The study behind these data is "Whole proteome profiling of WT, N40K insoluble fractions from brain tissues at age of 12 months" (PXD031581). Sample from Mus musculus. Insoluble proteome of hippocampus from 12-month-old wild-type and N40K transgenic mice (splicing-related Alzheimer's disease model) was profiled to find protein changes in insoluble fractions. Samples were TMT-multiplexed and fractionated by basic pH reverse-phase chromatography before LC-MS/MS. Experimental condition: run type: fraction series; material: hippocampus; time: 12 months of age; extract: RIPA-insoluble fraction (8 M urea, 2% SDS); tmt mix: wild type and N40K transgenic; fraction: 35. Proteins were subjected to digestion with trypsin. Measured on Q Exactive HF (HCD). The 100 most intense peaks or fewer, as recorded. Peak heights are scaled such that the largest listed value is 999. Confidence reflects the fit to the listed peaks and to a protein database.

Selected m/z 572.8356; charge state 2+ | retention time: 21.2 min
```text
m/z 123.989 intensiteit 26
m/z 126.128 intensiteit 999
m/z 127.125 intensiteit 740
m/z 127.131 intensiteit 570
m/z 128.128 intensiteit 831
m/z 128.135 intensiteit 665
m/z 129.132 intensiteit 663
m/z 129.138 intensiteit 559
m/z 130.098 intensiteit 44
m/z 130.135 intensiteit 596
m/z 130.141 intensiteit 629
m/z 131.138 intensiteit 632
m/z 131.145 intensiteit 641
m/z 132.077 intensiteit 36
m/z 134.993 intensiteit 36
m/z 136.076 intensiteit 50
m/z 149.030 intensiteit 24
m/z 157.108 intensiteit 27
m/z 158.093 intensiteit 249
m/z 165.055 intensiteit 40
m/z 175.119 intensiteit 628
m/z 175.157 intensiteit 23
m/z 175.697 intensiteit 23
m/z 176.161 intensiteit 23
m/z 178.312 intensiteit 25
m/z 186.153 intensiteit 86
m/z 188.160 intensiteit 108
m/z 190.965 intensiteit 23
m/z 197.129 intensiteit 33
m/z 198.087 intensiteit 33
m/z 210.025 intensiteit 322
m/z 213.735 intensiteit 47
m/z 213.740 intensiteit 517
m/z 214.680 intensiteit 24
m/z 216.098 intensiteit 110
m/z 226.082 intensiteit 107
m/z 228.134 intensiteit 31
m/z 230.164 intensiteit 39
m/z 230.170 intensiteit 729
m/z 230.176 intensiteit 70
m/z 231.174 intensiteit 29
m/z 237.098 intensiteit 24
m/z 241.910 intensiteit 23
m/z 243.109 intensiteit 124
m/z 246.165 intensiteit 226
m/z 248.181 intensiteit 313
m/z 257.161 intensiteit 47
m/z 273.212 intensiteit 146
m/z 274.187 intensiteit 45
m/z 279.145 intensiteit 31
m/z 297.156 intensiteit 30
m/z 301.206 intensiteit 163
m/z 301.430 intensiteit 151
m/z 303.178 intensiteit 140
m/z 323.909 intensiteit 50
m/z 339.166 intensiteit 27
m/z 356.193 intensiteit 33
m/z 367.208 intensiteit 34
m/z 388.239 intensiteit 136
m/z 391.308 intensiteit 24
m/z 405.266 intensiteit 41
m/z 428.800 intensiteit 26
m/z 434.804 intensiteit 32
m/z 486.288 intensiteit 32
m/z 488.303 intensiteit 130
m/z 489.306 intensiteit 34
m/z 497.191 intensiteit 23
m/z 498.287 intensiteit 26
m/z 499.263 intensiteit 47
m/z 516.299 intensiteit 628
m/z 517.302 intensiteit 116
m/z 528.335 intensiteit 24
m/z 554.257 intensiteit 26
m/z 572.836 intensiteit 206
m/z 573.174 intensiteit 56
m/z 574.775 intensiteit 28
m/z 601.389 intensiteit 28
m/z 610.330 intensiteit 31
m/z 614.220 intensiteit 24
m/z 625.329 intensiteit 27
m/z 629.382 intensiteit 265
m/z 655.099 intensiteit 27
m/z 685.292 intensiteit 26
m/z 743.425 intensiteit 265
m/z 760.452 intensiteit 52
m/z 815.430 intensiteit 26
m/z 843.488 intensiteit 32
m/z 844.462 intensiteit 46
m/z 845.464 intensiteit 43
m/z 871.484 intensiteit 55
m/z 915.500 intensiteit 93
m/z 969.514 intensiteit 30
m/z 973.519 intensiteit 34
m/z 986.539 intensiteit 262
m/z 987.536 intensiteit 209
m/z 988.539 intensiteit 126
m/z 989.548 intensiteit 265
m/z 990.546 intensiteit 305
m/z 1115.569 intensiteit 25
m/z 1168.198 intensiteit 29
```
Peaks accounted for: y1 (175.12); y2 (274.19); y7 (844.46); b1 (301.21); b2 (388.24); b3 (516.30); b4 (629.38); b5 (743.43); b6 (871.48); y1-H2O (157.11); y1-NH3 (158.09); y2-NH3 (257.16); b3-H2O (498.29); a1 (273.21); a3 (488.30); a4 (601.39); a6 (843.49); prec(2+) (572.84); QIN internal (356.19); whole tag (230.17); reporter ion (126.13); reporter ion (127.13); reporter ion (127.13); reporter ion (128.13); reporter ion (128.14); reporter ion (129.13); reporter ion (129.14); reporter ion (130.14); reporter ion (130.14); reporter ion (131.14); reporter ion (131.15); whole tag+i (231.17); a3+i (489.31); b3+i (517.30); y7+i (845.46)
Top hit: (+229.16)-ASQINQVR, near certain
Modified residues: a TMT 6/10/11-plex tag on the N-terminus
Matched intensity: 70%
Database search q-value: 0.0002
Protein match: C2 domain-containing protein 3 (C2cd3, Q52KB6)
Order not fixed by the main ion series: none